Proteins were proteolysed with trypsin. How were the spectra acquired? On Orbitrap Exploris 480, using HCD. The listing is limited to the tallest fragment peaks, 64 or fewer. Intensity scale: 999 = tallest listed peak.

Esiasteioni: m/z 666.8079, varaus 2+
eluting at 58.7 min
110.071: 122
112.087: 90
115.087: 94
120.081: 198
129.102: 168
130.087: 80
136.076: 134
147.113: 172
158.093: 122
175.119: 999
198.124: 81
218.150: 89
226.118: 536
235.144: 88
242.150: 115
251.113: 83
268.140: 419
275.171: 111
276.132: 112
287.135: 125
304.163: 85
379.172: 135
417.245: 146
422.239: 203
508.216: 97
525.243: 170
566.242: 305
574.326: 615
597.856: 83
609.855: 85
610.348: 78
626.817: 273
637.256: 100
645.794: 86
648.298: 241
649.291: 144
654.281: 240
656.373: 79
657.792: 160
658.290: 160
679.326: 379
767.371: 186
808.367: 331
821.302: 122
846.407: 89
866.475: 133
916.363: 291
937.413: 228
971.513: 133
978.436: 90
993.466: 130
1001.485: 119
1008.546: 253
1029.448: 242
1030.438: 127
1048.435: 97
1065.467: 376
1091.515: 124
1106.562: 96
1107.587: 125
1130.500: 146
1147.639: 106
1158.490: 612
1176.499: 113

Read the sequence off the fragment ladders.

From precursor m/z 666.8079 and charge 2+, the neutral mass comes to 1331.601 Da.

y ladder from the C-terminus, baseline water + proton = 19.018:
y1 175.119: +156.101 = R
y2 304.163: +129.044 = E
y3 417.245: +113.082 = L/I
y4 566.242: +148.997 = C(+45.99)
y5 679.326: +113.084 = L/I
y6 808.367: +129.041 = E
y7 937.413: +129.046 = E
y8 1065.467: +128.054 = Q
Beyond the last y ion, up to the whole peptide (MH+): 267.14 = residues not identified by this step

b ions, from the N-terminus, starting at a proton (1.007):
b 268.140: +267.133 = residues not identified by this step
b 525.243: +257.103 = a gap that may be A + W, or E + Q (this step gives no order)
b 654.281: +129.038 = E
b 767.371: +113.090 = L/I
b 916.363: +148.992 = C(+45.99)
b 1029.448: +113.085 = L/I
b 1158.490: +129.042 = E
Last b ion to whole peptide (MH+, less water): 156.11 = R

The steps fix [267.133 Da]QEELC(+45.99)LER, where a mass stands for residues that they leave open. Read L as L or I.

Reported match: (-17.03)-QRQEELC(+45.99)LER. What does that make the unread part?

267.133 Da is (-17.03)-QR, whose residues add up to 267.133.
The peptide's calculated mass is 1331.596 Da.

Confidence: 99%
Explained peaks:
112.087: Imm-R-NH3
158.093: y1-NH3
175.119: y1
251.113: b2-NH3
268.140: b2
287.135: y2-NH3
304.163: y2
379.172: b3-NH3
417.245: y3
508.216: b4-NH3
525.243: b4
566.242: y4
637.256: b5-NH3
654.281: b5
658.290: p-NH3++
679.326: y5
767.371: b6
808.367: y6
916.363: b7
937.413: y7
1029.448: b8
1048.435: y8-NH3
1065.467: y8
1130.500: a9
1158.490: b9